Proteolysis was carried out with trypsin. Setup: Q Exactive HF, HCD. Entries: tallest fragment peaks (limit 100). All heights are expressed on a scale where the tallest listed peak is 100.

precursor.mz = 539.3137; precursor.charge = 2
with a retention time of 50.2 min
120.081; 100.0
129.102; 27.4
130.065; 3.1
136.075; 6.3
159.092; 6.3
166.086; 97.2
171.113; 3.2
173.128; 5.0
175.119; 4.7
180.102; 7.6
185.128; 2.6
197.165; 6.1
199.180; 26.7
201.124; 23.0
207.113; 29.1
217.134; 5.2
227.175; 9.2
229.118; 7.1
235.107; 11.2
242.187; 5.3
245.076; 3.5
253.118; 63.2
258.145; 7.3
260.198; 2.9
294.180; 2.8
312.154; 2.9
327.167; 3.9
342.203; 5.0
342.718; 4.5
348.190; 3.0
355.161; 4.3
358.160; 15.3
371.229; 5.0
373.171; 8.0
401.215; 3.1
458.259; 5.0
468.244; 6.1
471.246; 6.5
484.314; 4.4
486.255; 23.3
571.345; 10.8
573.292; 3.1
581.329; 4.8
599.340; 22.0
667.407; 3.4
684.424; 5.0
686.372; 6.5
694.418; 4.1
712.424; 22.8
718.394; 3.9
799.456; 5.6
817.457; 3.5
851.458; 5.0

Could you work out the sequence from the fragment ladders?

From precursor m/z 539.3137 and charge 2+, the neutral mass comes to 1076.613 Da.

y ions in order from the C-terminus, measured from water plus a proton (19.018):
y1 166.086: +147.068 = F
y2 253.118: +87.032 = S
y? 851.458: +598.340 = a stretch of undetermined residues
Intact peptide (MH+) less the final y ion: 226.16 = possibly L/I + L/I

b series from the N-terminal end, starting value H+ (1.007):
b2 227.175: +226.168 = possibly L/I + L/I
b4 484.314: +257.139 = possibly E + K, or R + T (order not shown)
b5 599.340: +115.026 = D
b6 712.424: +113.084 = L/I
Mass difference, last b ion to MH+ minus H2O: 347.19 = a stretch of undetermined residues

Between the cleavages of b 712.424 and y 253.118, by the precursor mass: 113.09 = L/I

Combined: [gap 226.168][gap 257.139]DLLSF. These steps give only the mass of each gap. L is written for L/I.

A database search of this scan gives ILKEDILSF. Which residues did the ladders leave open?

IL weighs 226.168, for the gap of 226.168.
KE weighs 257.138, for the gap of 257.139.
The peptide's calculated mass is 1076.612 Da.

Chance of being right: 0.99
Fragment ions: 120.08: imm F, 166.09: y1, 173.13: internal LS-CO, 199.18: a2, 201.12: internal LS, 227.18: b2, 229.12: internal DI, 235.11: y2-H2O, 242.19: internal LK, 245.08: internal ED, 253.12: y2, 258.15: internal KE, 342.20: internal DIL, 348.19: y3-H2O, 355.16: internal KED-H2O, 358.16: internal EDI, 371.23: internal LKE, 373.17: internal KED, 471.25: internal EDIL, 484.31: b4, 486.26: internal LKED, 571.35: a5, 581.33: b5-H2O, 599.34: b5, 684.42: a6, 694.42: b6-H2O, 712.42: b6, 851.46: y7